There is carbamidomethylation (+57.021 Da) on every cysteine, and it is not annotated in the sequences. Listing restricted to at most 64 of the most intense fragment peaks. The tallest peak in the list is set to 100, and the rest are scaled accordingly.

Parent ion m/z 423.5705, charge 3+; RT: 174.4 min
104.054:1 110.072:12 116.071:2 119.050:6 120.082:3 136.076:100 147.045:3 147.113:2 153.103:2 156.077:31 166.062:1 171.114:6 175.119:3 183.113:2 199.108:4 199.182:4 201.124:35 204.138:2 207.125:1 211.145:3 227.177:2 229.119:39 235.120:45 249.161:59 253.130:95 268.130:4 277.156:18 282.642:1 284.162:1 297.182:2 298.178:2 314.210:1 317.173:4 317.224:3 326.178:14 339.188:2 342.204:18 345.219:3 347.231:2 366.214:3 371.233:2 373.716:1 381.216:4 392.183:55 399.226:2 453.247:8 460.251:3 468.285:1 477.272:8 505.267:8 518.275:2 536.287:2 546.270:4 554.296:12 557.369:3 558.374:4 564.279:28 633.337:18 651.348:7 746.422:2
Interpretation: YIDLIPTSLPH
Estimated probability: 50%
Lower-ranked matches: YIDLLPTSLPH (confidence 50%)
The I/L forms fit the peaks equally well.
Neutral mass: 1267.690 Da
Ions assigned, taking the likeliest candidate:
110.07	imm(H)
136.08	imm(Y)
156.08	y1
171.11	int PT-CO
183.11	int SL-H2O
199.11	int PT
199.18	int LI-CO
201.12	int SL
211.15	int IP
227.18	int LI
229.12	int ID
235.12	y2-H2O
249.16	a2
253.13	y2
277.16	b2
298.18	int SLP
317.17	y6-H2O++
326.18	y6++
342.20	int IDL
366.21	y3
373.72	y7-H2O++
392.18	b3
399.23	int IPTS
453.25	y4
477.27	a4
505.27	b4
536.29	y5-H2O
554.30	y5
633.34	y6-H2O
651.35	y6
746.42	y7-H2O

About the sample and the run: Source organism: Homo sapiens. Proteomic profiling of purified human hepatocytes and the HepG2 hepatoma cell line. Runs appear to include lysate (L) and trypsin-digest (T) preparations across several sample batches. Sample conditions: method: Q Exactive, LC-MS/MS. The method of fragmentation was HCD.